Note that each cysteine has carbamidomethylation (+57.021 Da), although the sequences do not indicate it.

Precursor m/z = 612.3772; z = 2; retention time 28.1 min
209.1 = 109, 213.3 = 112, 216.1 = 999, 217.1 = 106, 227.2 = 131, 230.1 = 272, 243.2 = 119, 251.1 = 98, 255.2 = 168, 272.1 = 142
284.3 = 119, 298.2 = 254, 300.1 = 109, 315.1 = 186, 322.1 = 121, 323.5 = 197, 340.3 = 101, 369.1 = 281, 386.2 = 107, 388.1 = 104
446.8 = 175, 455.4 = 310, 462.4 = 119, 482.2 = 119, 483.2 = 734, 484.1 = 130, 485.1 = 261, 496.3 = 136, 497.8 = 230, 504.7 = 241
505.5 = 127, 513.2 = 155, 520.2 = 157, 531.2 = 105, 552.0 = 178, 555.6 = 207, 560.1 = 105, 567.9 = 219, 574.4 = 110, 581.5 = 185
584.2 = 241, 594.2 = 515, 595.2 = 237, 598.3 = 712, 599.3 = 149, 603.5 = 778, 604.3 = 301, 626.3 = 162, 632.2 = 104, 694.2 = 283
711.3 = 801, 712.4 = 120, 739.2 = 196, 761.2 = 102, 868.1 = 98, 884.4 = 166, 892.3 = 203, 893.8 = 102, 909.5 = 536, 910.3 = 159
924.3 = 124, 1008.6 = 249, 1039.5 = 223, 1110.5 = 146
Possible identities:
* SQVK[+70.0419]ILVRPN: very likely, 90%
Formula: C55H98N16O15; Monoisotopic mass: 1222.7398 Da; Precursor mass error: +0.1 ppm; Explained intensity: 49%; Backbone bonds with an ion: 7 of 9; Protein's organism: Bacillus subtilis; Residues the ladder does not order: S1-Q2, P9-N10
Fragment ions:
* 216.1 = b2
* 230.1 = y2
* 298.2 = b3-NH3
* 315.1 = b3
* 369.1 = y3-NH3
* 386.2 = y3
* 455.4 = y7 2+
* 485.1 = y4 or a4
* 496.3 = b4-NH3
* 504.7 = y8 2+
* 513.2 = b4
* 598.3 = y5
* 599.3 = y5 13C
* 603.5 = p-H2O 2+
* 626.3 = b5
* 711.3 = y6
* 712.4 = y6 13C
* 739.2 = b6
* 909.5 = y7
* 910.3 = y7 13C
* 1008.6 = y8

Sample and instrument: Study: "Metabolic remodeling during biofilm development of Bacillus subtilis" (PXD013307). The sample is from Bacillus subtilis subsp. subtilis NCIB 3610 = ATCC 6051 = DSM 10. Sample details: strain: NCIB 3610; material: pellicle biofilm cells; time: 28 h. Digestion: trypsin. The spectra were recorded with HCD fragmentation. Fragment masses are of low resolution, good to about 0.5 m/z.